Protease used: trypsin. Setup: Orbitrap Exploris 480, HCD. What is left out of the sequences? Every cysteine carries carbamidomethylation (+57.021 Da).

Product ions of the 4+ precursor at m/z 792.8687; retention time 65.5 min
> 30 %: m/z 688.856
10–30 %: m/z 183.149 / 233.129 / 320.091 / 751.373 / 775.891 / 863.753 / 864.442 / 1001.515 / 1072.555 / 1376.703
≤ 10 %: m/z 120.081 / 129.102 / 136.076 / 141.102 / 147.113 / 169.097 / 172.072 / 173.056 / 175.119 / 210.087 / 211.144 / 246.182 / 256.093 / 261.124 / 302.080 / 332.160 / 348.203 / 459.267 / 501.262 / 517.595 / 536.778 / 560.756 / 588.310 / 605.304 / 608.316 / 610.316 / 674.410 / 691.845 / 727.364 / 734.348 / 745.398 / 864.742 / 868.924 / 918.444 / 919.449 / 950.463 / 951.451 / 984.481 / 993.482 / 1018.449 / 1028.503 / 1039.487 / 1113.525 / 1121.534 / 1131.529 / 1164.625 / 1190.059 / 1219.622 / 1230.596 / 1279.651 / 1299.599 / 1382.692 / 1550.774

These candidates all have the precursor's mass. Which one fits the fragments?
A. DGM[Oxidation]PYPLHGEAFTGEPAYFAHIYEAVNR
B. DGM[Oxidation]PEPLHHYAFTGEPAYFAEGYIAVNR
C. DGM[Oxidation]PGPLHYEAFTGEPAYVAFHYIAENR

A = DGM[Oxidation]PYPLHGEAFTGEPAYFAHIYEAVNR. b and y ion matches: 25 for A, 5 for B and 16 for C.

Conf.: high
Peak assignments:
751.37: y6
775.89: y13(2+)
320.09: b3
1001.52: y8
183.15: int(PL-CO)
863.75: y23(3+)
233.13: int(PY-CO)
1072.56: y9
120.08: immonium F
1219.62: y10
261.12: int(PY)
1550.77: y13
136.08: immonium Y
256.09: b3-CH4SO
950.46: y25(3+)
501.26: y8(2+)
211.14: int(PL)
173.06: b2
1121.53: y20(2+)
868.92: y15(2+)
919.45: y16(2+)
1190.06: y21(2+)
459.27: y4
691.85: y11(2+)
1382.69: y11
169.10: int(PA)
588.31: y5
332.16: int(PAY)
302.08: b3-H2O
348.20: int(PLH)
727.36: y12(2+)
175.12: y1
608.32: int(PYPLH)
610.32: y10(2+)
536.78: y9(2+)
605.30: int(PLHGEA)
734.35: y6-NH3
517.60: y13(3+)
984.48: y8-NH3
141.10: int(PA-CO)
1028.50: y18(2+)